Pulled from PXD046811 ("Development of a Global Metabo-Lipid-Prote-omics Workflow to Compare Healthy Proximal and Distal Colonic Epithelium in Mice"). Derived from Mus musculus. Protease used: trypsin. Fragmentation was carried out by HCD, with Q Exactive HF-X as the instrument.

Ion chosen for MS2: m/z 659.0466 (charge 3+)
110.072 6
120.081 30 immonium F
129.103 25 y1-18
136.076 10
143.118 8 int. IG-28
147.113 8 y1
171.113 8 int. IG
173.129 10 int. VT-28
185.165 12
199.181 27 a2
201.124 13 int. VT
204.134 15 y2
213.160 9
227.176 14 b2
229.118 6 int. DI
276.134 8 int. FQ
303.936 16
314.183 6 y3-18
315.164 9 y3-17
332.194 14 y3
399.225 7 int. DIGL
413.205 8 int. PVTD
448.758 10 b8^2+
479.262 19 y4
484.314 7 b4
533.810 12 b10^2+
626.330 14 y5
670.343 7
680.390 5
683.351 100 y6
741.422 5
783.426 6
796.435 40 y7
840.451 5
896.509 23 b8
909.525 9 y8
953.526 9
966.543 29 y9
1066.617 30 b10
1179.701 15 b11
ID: ILKEPVTDIGLLGFFQGK, very high, 99%
Elemental formula: C94H151N21O25; Calculated mass: 1974.1190 Da; Share of listed intensity explained: 85%; Bond coverage: 12 of 17; Source protein: Isochorismatase domain-containing protein 2B (Isoc2b, Q9DCC7); Stretches of unproven order: K3-E4, P5-D8